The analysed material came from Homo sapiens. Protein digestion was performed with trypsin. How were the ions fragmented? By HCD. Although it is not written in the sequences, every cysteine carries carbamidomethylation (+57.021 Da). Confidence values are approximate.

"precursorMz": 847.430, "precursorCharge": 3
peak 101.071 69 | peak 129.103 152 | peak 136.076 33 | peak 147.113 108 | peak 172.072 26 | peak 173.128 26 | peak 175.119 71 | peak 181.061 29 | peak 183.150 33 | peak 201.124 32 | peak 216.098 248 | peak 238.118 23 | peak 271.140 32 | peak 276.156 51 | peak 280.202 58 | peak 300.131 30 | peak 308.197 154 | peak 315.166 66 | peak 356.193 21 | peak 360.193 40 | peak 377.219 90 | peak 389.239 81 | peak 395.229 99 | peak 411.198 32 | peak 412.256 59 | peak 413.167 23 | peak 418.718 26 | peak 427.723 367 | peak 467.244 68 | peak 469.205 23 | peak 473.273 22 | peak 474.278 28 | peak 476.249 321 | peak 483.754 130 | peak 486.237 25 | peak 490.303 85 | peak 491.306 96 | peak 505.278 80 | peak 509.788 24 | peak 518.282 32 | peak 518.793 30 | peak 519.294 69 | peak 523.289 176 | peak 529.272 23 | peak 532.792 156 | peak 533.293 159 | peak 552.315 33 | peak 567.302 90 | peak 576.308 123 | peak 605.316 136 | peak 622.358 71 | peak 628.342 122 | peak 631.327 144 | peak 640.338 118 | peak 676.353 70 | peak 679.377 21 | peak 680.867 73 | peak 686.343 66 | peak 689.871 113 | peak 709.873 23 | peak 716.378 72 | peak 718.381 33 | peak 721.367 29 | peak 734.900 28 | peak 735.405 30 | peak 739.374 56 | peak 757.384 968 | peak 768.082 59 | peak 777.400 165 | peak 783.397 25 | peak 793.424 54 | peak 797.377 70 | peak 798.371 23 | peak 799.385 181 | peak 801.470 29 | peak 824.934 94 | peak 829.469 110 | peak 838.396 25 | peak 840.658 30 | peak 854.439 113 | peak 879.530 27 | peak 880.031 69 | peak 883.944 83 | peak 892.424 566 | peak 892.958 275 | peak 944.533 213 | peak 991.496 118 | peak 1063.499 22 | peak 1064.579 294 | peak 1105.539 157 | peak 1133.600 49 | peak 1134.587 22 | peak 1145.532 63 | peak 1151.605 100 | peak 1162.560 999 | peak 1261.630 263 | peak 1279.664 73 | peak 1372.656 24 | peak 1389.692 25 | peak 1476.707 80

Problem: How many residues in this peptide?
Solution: Number of residues: 25.

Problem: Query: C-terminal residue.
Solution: Lysine (K).

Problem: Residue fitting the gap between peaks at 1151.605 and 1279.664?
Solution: With a residue mass of 128.059, glutamine (Q) matches the gap of 128.059.

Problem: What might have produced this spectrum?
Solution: AGGNKTVEPPISQVGNVDTASELEK
Certainty: 0.99

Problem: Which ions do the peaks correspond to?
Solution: a2 = 101.071 | y1-18 = 129.103 | y1 = 147.113 | internal-GN = 172.072 | internal-TV-28 = 173.128 | internal-TV = 201.124 | internal-SQ = 216.098 | internal-VGN = 271.140 | y2 = 276.156 | b4 = 300.131 | internal-PPI = 308.197 | internal-SQV = 315.166 | y3 = 389.239 | internal-PPIS = 395.229 | b5-17 = 411.198 | b9-18^2 = 418.718 | b9^2 = 427.723 | b10-18^2 = 467.244 | b10^2 = 476.249 | y4 = 518.282 | internal-PPISQ = 523.289 | b6 = 529.272 | b11^2 = 532.792 | b11^2 isotope = 533.293 | b12-18^2 = 567.302 | b12^2 = 576.308 | y5 = 605.316 | internal-PPISQV = 622.358 | b7 = 628.342 | b13^2 = 640.338 | y6 = 676.353 | b14-18^2 = 680.867 | y13-18^2 = 686.343 | b14^2 = 689.871 | b15-17^2 = 709.873 | b15^2 = 718.381 | b8-18 = 739.374 | b8 = 757.384 | y7 = 777.400 | b17^2 = 824.934 | b9 = 854.439 | y17-17^2 = 883.944 | y8 = 892.424 | y9 = 991.496 | b11 = 1064.579 | y10 = 1105.539 | b12-18 = 1133.600 | b12-17 = 1134.587 | y11-17 = 1145.532 | b12 = 1151.605 | y11 = 1162.560 | y12 = 1261.630 | b13 = 1279.664 | y13-17 = 1372.656 | y13 = 1389.692 | y14 = 1476.707

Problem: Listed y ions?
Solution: y1, y2, y3, y4, y5, y6, y7, y8, y9, y10, y11, y12, y13 and y14.

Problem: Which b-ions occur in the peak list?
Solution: b4, b6, b7, b8, b9, b10, b11, b12, b13, b14, b15 and b17.

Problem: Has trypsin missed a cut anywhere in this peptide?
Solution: missed=1; after K5.